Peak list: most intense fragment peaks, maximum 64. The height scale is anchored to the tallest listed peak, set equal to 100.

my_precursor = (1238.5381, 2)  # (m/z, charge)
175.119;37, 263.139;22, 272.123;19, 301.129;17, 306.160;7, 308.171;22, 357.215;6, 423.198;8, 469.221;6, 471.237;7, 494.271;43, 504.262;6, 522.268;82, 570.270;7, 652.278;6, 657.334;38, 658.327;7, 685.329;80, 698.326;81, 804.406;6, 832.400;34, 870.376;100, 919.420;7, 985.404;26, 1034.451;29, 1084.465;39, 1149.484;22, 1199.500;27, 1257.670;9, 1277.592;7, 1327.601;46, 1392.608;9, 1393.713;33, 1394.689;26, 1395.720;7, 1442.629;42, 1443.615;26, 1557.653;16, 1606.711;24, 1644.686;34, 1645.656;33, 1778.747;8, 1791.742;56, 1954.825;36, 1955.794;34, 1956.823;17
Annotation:
- y1 +R, 175.119
- y2 +M, 306.160
- y3 +Y, 469.221
- y4 +T, 570.270
- y5 +Q, 698.326
- y7 +GD, 870.376
- y8 +D, 985.404
- y9 +V, 1084.465
- y10 +D, 1199.500
- y11 +K, 1327.601
- y12 +N[+0.9840], 1442.629
- y13 +D, 1557.653
- y14 +S, 1644.686
- y15 +F, 1791.742
- y16 +Y, 1954.825
- b3 +VDG, 272.123
- b5 +LH, 522.268
- b6 +Y, 685.329
- b7 +F, 832.400
- b8 +S, 919.420
- b9 +D, 1034.451
- b10 +N[+0.9840], 1149.484
- b11 +K, 1277.592
- b12 +D, 1392.608
- b14 +VD, 1606.711
- b16 +GD, 1778.747
- b5-18, 504.262
- a5, 494.271
- a6, 657.334
- a7, 804.406
- int. HY, 301.129
- int. GLH, 308.171
- int. DGLH, 423.198
- int. GLHY, 471.237
Proposed sequence: VDGLHYFSDN[+0.9840]KDVDGDQTYMR (prob. 0.99)
Elemental formula: C106H154N28O39S | Calculated monoisotopic mass: 2475.0649 Da | Share of listed intensity explained: 82% | Bond coverage: 16 of 20 | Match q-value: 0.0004 | Protein match: Outer membrane porin C (ompC, P06996) | Taxon: Escherichia coli | Order not shown by the fragments: V1-G3, L4-H5, G15-D16

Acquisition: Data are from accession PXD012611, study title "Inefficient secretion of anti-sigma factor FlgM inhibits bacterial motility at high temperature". Source organism: Escherichia coli. Sample conditions: run type: fraction series; material: cells; pool: peptides of all growth temperatures (37°C and 42°C); extract: high pH reversed-phase peptide fraction. For digestion, trypsin was used. The instrument in this experiment was Q Exactive.